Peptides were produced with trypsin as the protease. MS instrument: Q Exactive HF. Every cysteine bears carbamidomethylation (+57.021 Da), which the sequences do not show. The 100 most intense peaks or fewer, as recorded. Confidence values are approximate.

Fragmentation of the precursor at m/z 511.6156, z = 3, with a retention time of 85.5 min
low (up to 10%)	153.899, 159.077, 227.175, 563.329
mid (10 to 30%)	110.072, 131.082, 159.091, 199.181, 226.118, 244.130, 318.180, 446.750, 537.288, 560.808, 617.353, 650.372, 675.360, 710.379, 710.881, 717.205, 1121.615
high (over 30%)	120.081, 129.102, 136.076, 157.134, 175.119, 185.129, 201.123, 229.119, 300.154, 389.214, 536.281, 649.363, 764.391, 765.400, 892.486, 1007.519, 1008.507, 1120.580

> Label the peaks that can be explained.
y1+ = 175.119 | y2+ = 318.180 | y3+ = 389.214 | y4+ = 536.281 | y5+ = 649.363 | y6+ = 764.391 | y7+ = 892.486 | y7++ = 446.750 | y8+ = 1007.519 | y9+ = 1120.580 | y9++ = 560.808 | y10++ = 617.353 | y12++ = 710.379 | b2+ = 185.129 | b3+ = 300.154 | a2+ = 157.134 | internal-LL-CO = 199.181 | internal-DL-CO = 201.123 | internal-LL = 227.175 | internal-DL = 229.119 | internal-DK = 244.130 | imm. F = 120.081 | y4+ 13C = 537.288 | y5+ 13C = 650.372 | y12++ 13C = 710.881 | y6+ 13C = 765.400

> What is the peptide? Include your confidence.
IADLLDKDIFAE(me)R [highly likely, 90%]

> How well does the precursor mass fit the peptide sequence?
We calculate m/z 511.6155, so the error is +0.2 ppm.

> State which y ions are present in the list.
y1, y2, y3, y4, y5, y6, y7, y8, y9, y10 and y12.

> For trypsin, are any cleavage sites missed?
The missed-cleavage count is 1, with no cut after K7.